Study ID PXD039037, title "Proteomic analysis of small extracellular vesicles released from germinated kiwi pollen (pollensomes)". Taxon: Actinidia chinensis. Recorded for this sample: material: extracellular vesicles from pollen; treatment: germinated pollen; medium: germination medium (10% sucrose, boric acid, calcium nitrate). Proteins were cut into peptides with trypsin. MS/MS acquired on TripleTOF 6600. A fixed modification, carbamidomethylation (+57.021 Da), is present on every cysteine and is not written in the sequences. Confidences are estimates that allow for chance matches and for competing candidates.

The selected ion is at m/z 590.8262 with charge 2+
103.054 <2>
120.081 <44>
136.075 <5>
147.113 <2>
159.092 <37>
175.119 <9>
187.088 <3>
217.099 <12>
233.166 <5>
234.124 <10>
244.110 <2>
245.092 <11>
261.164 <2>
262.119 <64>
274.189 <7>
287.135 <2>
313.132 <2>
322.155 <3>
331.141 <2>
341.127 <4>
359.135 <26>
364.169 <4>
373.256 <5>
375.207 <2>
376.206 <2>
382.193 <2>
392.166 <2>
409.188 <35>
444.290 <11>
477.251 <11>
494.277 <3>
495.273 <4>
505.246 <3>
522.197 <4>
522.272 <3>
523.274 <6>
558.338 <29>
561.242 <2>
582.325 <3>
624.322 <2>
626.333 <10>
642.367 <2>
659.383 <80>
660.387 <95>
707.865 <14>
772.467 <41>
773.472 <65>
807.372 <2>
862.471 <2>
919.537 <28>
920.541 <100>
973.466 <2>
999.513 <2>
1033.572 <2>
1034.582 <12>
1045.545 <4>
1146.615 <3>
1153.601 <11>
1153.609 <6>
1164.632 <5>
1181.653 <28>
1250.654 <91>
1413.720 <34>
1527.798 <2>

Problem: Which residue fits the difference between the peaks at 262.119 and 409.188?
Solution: Gap: 147.069 | Match: phenylalanine (F) | Residue mass: 147.068

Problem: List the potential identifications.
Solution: FNFITNAVVR
P(correct): 0.99

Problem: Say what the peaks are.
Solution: [(175.12, "y1"), (274.19, "y2"), (373.26, "y3"), (444.29, "y4"), (558.34, "y5"), (659.38, "y6"), (772.47, "y7"), (919.54, "y8"), (1033.57, "y9"), (262.12, "b2"), (409.19, "b3"), (522.27, "b4"), (244.11, "b2-H2O"), (245.09, "b2-NH3"), (392.17, "b3-NH3"), (505.25, "b4-NH3"), (234.12, "a2"), (494.28, "a4"), (287.14, "int. TNA"), (120.08, "F immonium")]
Apparently also in the isolation window: DGWYPPGHGDVFPSLK (3+), giving y1 147.11, b3 359.14, b4 522.20, y8 862.47, y11 1153.60, y12 1250.65, y13 1413.72